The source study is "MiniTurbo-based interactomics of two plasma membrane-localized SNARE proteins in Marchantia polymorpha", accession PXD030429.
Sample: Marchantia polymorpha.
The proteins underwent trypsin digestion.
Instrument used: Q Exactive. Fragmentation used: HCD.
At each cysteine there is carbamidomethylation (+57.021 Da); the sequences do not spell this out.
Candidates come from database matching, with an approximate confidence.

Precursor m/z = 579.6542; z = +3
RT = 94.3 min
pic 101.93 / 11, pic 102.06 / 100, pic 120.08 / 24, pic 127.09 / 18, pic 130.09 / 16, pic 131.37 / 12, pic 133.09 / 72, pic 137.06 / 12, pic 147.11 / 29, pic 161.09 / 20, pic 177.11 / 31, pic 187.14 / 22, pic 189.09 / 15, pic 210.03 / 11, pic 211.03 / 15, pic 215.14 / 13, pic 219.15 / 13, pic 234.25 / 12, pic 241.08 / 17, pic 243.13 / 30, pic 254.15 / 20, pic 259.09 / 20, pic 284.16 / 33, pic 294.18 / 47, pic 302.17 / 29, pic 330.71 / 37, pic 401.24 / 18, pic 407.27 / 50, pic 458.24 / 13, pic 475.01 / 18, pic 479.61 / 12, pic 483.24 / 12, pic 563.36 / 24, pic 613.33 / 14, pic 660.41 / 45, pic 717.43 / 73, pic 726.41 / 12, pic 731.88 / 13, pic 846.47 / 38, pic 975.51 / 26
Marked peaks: imm(E) (102.06), imm(F) (120.08), y1-NH3 (130.09), y1 (147.11), a2 (161.09), int. TL-CO (187.14), b2 (189.09), int. TL (215.14), int. EE-H2O (241.08), int. LE (243.13), int. PGV (254.15), int. EE (259.09), b3-H2O (284.16), y2 (294.18), b3 (302.17), y6++ (330.71), b4 (401.24), y3 (407.27), y5 (563.36), y6 (660.41), y7 (717.43), y8 (846.47), y9 (975.51)
What it could be:
1. TSIVFTLEEGPGVLFK | 0.99
Modified residues: none
Cleavages seen: 11 of 15
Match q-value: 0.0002
Observed mass: 1735.941 Da
Order not fixed by the main ion series: T1-S2, F5-L7, G12-V13